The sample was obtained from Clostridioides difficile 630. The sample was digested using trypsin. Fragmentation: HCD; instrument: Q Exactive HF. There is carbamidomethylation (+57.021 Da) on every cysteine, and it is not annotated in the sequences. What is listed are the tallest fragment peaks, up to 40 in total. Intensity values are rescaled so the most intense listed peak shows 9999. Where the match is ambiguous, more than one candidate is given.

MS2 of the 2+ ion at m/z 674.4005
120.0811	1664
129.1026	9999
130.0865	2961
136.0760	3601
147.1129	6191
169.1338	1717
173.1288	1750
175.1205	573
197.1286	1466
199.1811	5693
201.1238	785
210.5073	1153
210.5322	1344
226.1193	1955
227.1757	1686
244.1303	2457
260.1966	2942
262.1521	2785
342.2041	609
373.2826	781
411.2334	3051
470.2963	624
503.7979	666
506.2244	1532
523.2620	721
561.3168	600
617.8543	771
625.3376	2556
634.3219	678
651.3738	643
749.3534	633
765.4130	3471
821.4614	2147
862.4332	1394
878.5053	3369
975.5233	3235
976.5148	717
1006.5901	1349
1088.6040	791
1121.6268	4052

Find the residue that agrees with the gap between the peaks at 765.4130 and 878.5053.
For a gap of 113.0923, the match is leucine or isoleucine (L/I), with residue mass 113.0841.

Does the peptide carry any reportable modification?
No.

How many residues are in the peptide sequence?
11 residues.

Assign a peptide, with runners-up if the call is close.
ILDKINYDIIK
Confidence: 99%

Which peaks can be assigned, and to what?
y1 (147.1129), y2 (260.1966), y3 (373.2826), y5 (651.3738), y6 (765.4130), y7 (878.5053), y8 (1006.5901), y8(2+) (503.7979), y9 (1121.6268), y9(2+) (561.3168), y10(2+) (617.8543), b2 (227.1757), b3 (342.2041), b4 (470.2963), b8 (975.5233), b9 (1088.6040), y1-18 (129.1026), y1-17 (130.0865), a2 (199.1811), int. DK (244.1303), int. INYD (506.2244), immonium Y (136.0760)

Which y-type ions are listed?
y1, y2, y3, y5, y6, y7, y8, y9 and y10.

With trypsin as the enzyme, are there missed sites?
1, after K4.

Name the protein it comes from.
Muramoyltetrapeptide carboxypeptidase,S66 family (CD630_13990, Q18BR8), residues 79 to 89.